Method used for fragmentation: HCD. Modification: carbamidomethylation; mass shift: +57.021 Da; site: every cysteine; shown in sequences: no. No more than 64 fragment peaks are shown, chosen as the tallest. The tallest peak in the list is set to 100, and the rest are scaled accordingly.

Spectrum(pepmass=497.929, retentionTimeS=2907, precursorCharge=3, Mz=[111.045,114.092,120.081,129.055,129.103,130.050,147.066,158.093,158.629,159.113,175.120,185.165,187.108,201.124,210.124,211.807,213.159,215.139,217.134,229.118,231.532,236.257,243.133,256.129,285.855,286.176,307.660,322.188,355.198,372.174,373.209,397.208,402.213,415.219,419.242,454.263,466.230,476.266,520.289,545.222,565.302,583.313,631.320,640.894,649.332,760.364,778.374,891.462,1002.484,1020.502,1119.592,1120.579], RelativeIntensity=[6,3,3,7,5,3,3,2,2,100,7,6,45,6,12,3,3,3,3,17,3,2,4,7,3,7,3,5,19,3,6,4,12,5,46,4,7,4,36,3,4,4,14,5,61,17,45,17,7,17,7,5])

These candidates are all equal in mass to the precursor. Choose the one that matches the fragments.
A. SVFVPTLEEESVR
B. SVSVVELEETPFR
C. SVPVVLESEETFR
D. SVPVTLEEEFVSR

SVSVVELEETPFR, labeled B. The matched b and y ions number 2 for A, 11 for B, 3 for C and 2 for D.

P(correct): 99%
Fragment matches:
175.120	y1
322.188	y2
419.242	y3
210.124	y3 2+
520.289	y4
649.332	y5
778.374	y6
891.462	y7
1020.502	y8
187.108	b2
373.209	b4
158.093	y1-NH3
402.213	y3-NH3
631.320	y5-H2O
760.364	y6-H2O
1002.484	y8-H2O
256.129	b3-H2O
355.198	b4-H2O
454.263	b5-H2O
583.313	b6-H2O
159.113	a2
201.124	VE-CO internal
215.139	EL-CO internal
229.118	VE internal
243.133	EL internal
286.176	VSV internal
415.219	SVVE internal
120.081	Imm-F